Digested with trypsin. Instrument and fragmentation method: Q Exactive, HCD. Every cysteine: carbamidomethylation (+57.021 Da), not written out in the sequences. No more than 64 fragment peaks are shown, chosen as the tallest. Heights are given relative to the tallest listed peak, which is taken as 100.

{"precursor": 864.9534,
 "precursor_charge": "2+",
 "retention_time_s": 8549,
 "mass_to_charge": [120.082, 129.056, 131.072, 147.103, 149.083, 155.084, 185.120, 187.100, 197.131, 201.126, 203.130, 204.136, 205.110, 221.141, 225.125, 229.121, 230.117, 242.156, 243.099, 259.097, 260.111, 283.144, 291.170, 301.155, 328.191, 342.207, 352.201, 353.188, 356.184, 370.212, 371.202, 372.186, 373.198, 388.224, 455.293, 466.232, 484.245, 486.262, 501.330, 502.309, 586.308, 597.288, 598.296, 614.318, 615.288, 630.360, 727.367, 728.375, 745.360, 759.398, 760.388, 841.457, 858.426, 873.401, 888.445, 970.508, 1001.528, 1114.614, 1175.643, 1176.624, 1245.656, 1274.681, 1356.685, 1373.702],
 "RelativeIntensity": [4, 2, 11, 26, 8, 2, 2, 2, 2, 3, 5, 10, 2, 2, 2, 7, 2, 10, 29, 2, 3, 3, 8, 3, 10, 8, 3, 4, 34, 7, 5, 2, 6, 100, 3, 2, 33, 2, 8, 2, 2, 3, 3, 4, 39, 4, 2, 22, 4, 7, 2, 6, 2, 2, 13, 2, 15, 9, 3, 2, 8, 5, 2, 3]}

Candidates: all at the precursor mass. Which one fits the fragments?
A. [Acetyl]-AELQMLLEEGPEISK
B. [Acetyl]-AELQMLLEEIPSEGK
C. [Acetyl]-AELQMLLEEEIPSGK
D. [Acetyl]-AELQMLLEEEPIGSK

Which one? C, [Acetyl]-AELQMLLEEEIPSGK.

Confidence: very high
Marked peaks:
204.136 y2
243.099 b2
259.097 EE internal
260.111 QM internal
291.170 y3
328.191 a3
356.184 b3
370.212 y4-H2O
371.202 y4-NH3
373.198 LQM internal
388.224 y4
466.232 b4-H2O
484.245 b4
614.318 y11-H2O²⁺
615.288 b5
630.360 y6
728.375 b6
759.398 y7
841.457 b7
888.445 y8
970.508 b8
1001.528 y9
1114.614 y10
1245.656 y11
1356.685 y12-NH3
1373.702 y12